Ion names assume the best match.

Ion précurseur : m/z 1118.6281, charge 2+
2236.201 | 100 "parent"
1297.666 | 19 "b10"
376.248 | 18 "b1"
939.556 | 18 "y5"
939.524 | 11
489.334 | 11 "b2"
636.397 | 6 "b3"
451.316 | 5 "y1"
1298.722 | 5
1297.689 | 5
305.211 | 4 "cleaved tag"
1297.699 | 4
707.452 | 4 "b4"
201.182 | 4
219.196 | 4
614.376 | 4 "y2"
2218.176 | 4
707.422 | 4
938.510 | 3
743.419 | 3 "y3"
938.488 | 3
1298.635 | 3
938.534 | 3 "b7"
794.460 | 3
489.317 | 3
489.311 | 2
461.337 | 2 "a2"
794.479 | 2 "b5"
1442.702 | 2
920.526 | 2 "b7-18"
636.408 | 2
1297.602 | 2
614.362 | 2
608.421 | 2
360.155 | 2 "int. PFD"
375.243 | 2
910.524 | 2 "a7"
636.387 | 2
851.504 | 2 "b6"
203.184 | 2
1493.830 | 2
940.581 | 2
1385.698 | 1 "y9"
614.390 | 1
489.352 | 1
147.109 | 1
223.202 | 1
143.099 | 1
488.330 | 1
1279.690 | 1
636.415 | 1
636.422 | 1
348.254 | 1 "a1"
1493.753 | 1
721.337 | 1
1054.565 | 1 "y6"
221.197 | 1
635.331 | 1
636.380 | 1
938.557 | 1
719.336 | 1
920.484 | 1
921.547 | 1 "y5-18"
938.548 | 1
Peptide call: [+304.2054]-AIFASGSPFDPVEYK[+304.2054]
ID confidence: 0.99
Error: +17.0 ppm
Explained intensity: 69%
Protein match: Malic enzyme (Ahy_A03g014492, A0A445DXU4)
Taxon: Arachis hypogaea
Neutral mass: 2235.242 Da
Stretches of unproven order: P8-F9, P11-V12

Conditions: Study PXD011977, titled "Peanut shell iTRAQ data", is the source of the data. organism=Arachis hypogaea. Experimental condition: run type: fraction series; material: shell; extract: high-pH reversed-phase peptide fraction; itraq channels: mixed treatment conditions. The enzyme used for digestion was trypsin. Data acquired on TripleTOF 5600.